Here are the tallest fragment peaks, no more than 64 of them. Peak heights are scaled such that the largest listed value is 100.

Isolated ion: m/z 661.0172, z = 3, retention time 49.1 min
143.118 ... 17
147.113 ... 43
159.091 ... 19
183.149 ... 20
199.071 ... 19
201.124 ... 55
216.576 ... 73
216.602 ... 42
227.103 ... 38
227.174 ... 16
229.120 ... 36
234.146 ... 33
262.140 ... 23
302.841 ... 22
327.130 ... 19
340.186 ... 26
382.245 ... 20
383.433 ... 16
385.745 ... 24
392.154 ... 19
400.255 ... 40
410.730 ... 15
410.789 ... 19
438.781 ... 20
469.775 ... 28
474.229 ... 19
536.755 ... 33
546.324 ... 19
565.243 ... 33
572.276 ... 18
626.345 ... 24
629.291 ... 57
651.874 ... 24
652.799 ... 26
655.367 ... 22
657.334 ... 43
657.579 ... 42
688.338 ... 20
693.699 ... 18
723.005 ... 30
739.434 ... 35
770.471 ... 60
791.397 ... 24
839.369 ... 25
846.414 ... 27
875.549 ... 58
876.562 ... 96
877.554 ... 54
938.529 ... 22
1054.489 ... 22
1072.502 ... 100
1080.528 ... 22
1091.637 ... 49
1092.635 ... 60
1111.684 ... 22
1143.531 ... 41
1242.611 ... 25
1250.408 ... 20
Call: GIKTPEIVAPESAHAAFDK (near certain)
Formula: C89H141N23O28
Theoretical neutral mass: 1980.0316 Da
Share of listed intensity explained: 28%
Bond coverage: 9 of 18
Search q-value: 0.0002
Protein match: Sphingosine-1-phosphate lyase 1 (Sgpl1, Q8R0X7)
Location: 229-247
Organism: Mus musculus
Precursor neutral mass: 1980.030 Da
Order not shown by the fragments: G1-T4, P5-E6, P10-E11, S12-A13, H14-F17
Annotation:
* 147.11 = y(1)
* 262.14 = y(2)
* 688.34 = y(6)
* 846.41 = y(8)
* 1072.50 = y(10)
* 536.76 = y(10)^2
* 1143.53 = y(11)
* 572.28 = y(11)^2
* 1242.61 = y(12)
* 791.40 = y(15)^2
* 400.26 = b(4)
* 626.35 = b(6)
* 739.43 = b(7)
* 1054.49 = y(10)-H2O
* 382.25 = b(4)-H2O
* 143.12 = a(2)
* 340.19 = PEI internal

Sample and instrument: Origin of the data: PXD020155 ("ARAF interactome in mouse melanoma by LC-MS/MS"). Species: Mus musculus. Proteins were cut into peptides with trypsin. Spectra from Q Exactive HF-X, fragmentation method HCD.